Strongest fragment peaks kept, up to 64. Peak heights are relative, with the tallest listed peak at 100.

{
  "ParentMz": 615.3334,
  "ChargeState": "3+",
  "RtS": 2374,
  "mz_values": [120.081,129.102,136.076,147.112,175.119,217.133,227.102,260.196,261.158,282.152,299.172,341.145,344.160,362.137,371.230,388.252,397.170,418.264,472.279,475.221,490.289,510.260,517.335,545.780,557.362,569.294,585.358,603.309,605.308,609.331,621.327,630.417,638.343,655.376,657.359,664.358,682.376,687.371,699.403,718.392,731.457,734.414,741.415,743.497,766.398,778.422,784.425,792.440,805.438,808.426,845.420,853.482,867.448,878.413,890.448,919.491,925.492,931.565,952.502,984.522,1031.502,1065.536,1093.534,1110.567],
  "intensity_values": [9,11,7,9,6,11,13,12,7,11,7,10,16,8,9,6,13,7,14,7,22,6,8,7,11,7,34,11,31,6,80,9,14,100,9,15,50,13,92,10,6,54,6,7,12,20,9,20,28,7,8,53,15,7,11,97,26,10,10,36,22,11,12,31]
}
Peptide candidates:
1. KTLEINPENAIMTELK [0.75]
Assigned peaks:
  147.112 y1
  260.196 y2
  490.289 y4
  621.327 y5
  734.414 y6
  805.438 y7
  919.491 y8
  472.279 b4
  585.358 b5
  699.403 b6
  925.492 b8
  1110.567 b10
  129.102 y1-H2O
  371.230 y3-H2O
  603.309 y5-H2O
  1031.502 y9-NH3
  682.376 b6-NH3
  1093.534 b10-NH3
  557.362 a5
  609.331 p-H2O 3+
  227.102 int(PE)
  299.172 int(NAI)
  341.145 int(NPE)
  362.137 int(MTE)
  475.221 int(IMTE)

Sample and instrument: Sample from Polytomella sp. SAG 198.80. Sample details: strain: SAG 198.80; material: cells; medium: HBP medium with butyrate (1 gC/L); time: exponential growth phase. Digestion was done with trypsin. Spectra from Q Exactive HF.